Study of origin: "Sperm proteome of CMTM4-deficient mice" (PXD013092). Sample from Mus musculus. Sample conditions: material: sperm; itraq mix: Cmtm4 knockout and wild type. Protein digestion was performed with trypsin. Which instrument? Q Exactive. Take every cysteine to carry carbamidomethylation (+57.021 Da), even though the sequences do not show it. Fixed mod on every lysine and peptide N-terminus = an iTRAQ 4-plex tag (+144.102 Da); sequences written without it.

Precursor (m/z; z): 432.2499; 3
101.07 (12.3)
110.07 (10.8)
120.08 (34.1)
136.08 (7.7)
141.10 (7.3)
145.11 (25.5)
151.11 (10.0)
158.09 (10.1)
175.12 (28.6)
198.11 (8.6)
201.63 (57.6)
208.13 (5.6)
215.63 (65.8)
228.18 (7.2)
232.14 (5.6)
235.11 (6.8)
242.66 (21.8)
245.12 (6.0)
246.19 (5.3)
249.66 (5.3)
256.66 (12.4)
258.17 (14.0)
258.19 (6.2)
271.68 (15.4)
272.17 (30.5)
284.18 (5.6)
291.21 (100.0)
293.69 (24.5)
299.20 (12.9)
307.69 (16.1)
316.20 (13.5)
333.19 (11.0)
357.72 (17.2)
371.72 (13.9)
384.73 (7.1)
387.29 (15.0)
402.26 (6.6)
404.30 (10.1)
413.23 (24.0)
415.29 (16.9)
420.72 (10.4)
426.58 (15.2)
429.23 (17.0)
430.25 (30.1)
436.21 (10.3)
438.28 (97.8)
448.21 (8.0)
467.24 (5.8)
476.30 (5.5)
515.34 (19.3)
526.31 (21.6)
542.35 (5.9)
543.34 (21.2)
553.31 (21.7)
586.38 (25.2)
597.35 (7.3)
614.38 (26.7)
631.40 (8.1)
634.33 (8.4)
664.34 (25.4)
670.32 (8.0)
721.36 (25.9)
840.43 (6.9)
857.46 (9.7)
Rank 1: REIAQDFK
Match probability: 99%
Modified residues: only the fixed ones
Chemical formula: C52[13C]6H95N15[15N]2O16
Precursor error: -0.5 ppm
Share of listed intensity explained: 60%
Measured neutral mass: 1293.728 Da
Assignments:
101.07 (12.3) "imm. Q"
110.07 (10.8) "none"
120.08 (34.1) "imm. F"
136.08 (7.7) "none"
141.10 (7.3) "none"
145.11 (25.5) "cleaved tag"
151.11 (10.0) "b1++"
158.09 (10.1) "none"
175.12 (28.6) "none"
198.11 (8.6) "none"
201.63 (57.6) "none"
208.13 (5.6) "none"
215.63 (65.8) "b2++"
228.18 (7.2) "none"
232.14 (5.6) "none"
235.11 (6.8) "none"
242.66 (21.8) "none"
245.12 (6.0) "none"
246.19 (5.3) "none"
249.66 (5.3) "none"
256.66 (12.4) "none"
258.17 (14.0) "none"
258.19 (6.2) "none"
271.68 (15.4) "none"
272.17 (30.5) "b3++"
284.18 (5.6) "none"
291.21 (100.0) "y1"
293.69 (24.5) "none"
299.20 (12.9) "none"
307.69 (16.1) "b4++"
316.20 (13.5) "none"
333.19 (11.0) "none"
357.72 (17.2) "none"
371.72 (13.9) "b5++"
384.73 (7.1) "none"
387.29 (15.0) "none"
402.26 (6.6) "a2"
404.30 (10.1) "none"
413.23 (24.0) "b2-NH3"
415.29 (16.9) "none"
420.72 (10.4) "b6-NH3++"
426.58 (15.2) "parent-NH3+++"
429.23 (17.0) "b6++"
430.25 (30.1) "b2"
436.21 (10.3) "none"
438.28 (97.8) "y2"
448.21 (8.0) "none"
467.24 (5.8) "none"
476.30 (5.5) "none"
515.34 (19.3) "a3"
526.31 (21.6) "b3-NH3"
542.35 (5.9) "none"
543.34 (21.2) "b3"
553.31 (21.7) "y3"
586.38 (25.2) "a4"
597.35 (7.3) "b4-NH3"
614.38 (26.7) "b4"
631.40 (8.1) "none"
634.33 (8.4) "none"
664.34 (25.4) "y4-NH3"
670.32 (8.0) "none"
721.36 (25.9) "none"
840.43 (6.9) "b6-NH3"
857.46 (9.7) "b6"